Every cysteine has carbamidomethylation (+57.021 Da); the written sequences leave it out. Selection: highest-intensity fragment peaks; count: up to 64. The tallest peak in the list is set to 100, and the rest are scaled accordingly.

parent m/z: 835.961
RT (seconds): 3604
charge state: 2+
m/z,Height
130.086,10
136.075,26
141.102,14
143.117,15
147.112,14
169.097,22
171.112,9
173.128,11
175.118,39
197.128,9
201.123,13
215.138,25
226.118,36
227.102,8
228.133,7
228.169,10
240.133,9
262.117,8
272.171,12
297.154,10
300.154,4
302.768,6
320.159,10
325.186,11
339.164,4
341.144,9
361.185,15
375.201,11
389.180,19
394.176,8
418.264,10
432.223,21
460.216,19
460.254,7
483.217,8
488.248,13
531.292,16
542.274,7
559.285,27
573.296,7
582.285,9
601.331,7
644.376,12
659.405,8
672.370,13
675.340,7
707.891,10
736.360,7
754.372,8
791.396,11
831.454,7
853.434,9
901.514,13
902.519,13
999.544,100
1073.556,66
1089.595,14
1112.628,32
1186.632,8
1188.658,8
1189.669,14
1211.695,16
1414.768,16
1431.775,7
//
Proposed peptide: APAGYVLPAGDAAVTAVK
Estimated probability: 99%
Elemental formula: C76H123N19O23
Calculated monoisotopic mass: 1669.9039 Da
Bond coverage: 10 of 17
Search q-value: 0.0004
Precursor neutral mass: 1669.907 Da
Peak annotations: y1-NH3+ at 130.086 | immonium Y at 136.075 | a2+ at 141.102 | y1+ at 147.112 | b2+ at 169.097 | internal PAG at 226.118 | y2-H2O+ at 228.169 | b3+ at 240.133 | b4+ at 297.154 | internal GYV at 320.159 | internal PAGD at 341.144 | internal PAGY at 389.180 | y4+ at 418.264 | a5+ at 432.223 | b5+ at 460.216 | internal PAGDAA at 483.217 | internal PAGYV at 488.248 | a6+ at 531.292 | b6+ at 559.285 | internal PAGYVL at 601.331 | a7+ at 644.376 | y7+ at 659.405 | b7+ at 672.370 | y9+ at 831.454 | y11+ at 999.544 | y12+ at 1112.628 | y13+ at 1211.695 | y15+ at 1431.775

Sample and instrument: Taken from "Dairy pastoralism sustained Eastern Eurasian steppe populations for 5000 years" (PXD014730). Sample conditions: organism: Homo sapiens (ancient); material: dental calculus; extract: demineralized, SP3 protein extraction. The digest was prepared with trypsin. The spectra were recorded on Q Exactive.